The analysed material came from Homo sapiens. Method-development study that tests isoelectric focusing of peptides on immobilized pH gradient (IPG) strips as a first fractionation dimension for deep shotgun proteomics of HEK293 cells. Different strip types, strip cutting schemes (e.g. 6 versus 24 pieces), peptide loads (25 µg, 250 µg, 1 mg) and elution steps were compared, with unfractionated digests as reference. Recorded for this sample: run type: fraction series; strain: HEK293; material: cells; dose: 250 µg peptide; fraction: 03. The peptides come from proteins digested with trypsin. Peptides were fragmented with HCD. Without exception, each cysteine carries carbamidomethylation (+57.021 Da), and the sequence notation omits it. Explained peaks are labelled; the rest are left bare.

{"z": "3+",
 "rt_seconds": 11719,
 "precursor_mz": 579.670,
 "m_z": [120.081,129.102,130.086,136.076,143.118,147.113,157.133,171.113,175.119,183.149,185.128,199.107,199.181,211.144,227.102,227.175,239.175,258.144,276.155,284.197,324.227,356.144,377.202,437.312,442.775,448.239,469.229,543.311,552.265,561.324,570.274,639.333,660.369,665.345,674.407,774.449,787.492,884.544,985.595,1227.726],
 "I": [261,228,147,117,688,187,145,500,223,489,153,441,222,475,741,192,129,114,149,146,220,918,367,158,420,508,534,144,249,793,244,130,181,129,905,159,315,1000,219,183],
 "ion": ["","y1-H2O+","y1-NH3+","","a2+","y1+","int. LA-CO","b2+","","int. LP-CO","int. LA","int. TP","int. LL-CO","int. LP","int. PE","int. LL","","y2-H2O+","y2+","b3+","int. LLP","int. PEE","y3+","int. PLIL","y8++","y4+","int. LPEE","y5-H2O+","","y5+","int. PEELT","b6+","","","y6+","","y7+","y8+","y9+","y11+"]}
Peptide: GLLPEELTPLILATQ[Deamidated]K (secure, 99%)
Chemical formula: C80H137N17O25
Intensity explained: 89%
Backbone bonds with an ion: 13 of 15
Source protein: Electron transfer flavoprotein subunit alpha, mitochondrial (ETFA, P13804)
Location: 86-101
Taxon: Homo sapiens